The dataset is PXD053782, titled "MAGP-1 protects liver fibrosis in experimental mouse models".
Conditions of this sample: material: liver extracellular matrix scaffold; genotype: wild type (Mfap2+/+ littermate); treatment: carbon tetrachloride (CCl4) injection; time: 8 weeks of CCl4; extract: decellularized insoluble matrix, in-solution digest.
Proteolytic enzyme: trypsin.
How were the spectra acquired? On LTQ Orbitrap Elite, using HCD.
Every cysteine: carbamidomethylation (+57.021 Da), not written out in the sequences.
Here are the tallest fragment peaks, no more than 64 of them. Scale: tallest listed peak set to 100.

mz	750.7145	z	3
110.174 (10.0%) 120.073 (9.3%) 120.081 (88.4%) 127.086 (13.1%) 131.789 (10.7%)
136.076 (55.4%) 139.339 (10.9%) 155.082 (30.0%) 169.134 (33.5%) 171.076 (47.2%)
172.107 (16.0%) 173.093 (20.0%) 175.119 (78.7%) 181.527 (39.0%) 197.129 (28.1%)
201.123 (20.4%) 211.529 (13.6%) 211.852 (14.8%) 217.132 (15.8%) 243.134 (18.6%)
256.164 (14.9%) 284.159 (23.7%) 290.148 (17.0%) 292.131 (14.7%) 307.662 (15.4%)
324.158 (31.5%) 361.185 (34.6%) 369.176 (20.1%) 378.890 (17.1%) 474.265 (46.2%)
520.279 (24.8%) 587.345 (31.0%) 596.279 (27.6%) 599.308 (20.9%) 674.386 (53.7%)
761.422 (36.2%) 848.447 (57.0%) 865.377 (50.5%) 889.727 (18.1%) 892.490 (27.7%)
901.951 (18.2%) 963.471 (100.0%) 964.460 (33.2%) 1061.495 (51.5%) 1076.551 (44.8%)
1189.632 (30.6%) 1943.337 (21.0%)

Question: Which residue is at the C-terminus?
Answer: R, that is, arginine.

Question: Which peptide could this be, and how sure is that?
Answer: YSFSGPPEPVLLDSSSILADR
Certainty: 0.99
Runners-up: none found

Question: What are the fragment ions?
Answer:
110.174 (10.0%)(n/a) 120.073 (9.3%)(n/a) 120.081 (88.4%)(Imm-F) 127.086 (13.1%)(GP-CO internal) 131.789 (10.7%)(n/a)
136.076 (55.4%)(Imm-Y) 139.339 (10.9%)(n/a) 155.082 (30.0%)(GP internal) 169.134 (33.5%)(PV-CO internal) 171.076 (47.2%)(n/a)
172.107 (16.0%)(n/a) 173.093 (20.0%)(n/a) 175.119 (78.7%)(y1) 181.527 (39.0%)(n/a) 197.129 (28.1%)(PV internal)
201.123 (20.4%)(SI internal) 211.529 (13.6%)(n/a) 211.852 (14.8%)(n/a) 217.132 (15.8%)(n/a) 243.134 (18.6%)(n/a)
256.164 (14.9%)(n/a) 284.159 (23.7%)(n/a) 290.148 (17.0%)(y2) 292.131 (14.7%)(FSG internal) 307.662 (15.4%)(n/a)
324.158 (31.5%)(PPE internal) 361.185 (34.6%)(y3) 369.176 (20.1%)(n/a) 378.890 (17.1%)(n/a) 474.265 (46.2%)(y4)
520.279 (24.8%)(PPEPV internal) 587.345 (31.0%)(y5) 596.279 (27.6%)(n/a) 599.308 (20.9%)(n/a) 674.386 (53.7%)(y6)
761.422 (36.2%)(y7) 848.447 (57.0%)(y8) 865.377 (50.5%)(b8) 889.727 (18.1%)(n/a) 892.490 (27.7%)(n/a)
901.951 (18.2%)(n/a) 963.471 (100.0%)(y9) 964.460 (33.2%)(n/a) 1061.495 (51.5%)(b10) 1076.551 (44.8%)(y10)
1189.632 (30.6%)(y11) 1943.337 (21.0%)(n/a)

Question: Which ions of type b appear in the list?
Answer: b8 and b10.

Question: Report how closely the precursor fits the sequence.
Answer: The calculated m/z comes out at 750.7145, for an error of 0.0 ppm.

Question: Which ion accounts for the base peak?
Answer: m/z 963.471 is identified as y9, representing the last 9 residues (DSSSILADR), charge 1+.